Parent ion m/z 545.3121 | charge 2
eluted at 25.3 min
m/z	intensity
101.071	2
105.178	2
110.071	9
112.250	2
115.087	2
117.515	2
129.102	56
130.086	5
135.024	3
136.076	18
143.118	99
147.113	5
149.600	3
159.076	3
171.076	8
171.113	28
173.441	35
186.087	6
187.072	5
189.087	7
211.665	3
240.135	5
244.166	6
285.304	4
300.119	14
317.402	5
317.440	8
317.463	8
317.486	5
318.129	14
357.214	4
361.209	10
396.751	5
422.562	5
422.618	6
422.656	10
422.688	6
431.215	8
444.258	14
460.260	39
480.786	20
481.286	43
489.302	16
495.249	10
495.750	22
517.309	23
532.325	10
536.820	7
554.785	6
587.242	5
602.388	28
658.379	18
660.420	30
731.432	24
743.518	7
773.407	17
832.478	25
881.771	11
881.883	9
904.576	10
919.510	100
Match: AVSTEIKVDK
P(correct): 0.99
Mods: none; Theoretical neutral mass: 1088.6077 Da; Mass error: +1.7 ppm; Matched intensity: 54%; Protein: NAD-capped RNA hydrolase NUDT12 (NUDT12, Q9BQG2); Residues: 404-413; Stretches of unproven order: A1-V2, V8-D9
Explained peaks: y1 +K = 147.113, y3 +VD = 361.209, y4 +K = 489.302, y5 +I = 602.388, y6 +E = 731.432, y7 +T = 832.478, y8 +S = 919.510, y8^2 = 460.260, b2 +AV = 171.113, y1-H2O = 129.102, y1-NH3 = 130.086, y6-H2O^2 = 357.214, b3-H2O = 240.135, a2 = 143.118, int ST-H2O = 171.076, int ST = 189.087, int STE-H2O = 300.119, int STE = 318.129, int STEI = 431.215

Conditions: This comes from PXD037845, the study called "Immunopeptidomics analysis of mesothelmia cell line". The biological source of the sample is Homo sapiens. The analysis was done without digesting the sample with a protease. The measurements were made on Orbitrap Fusion.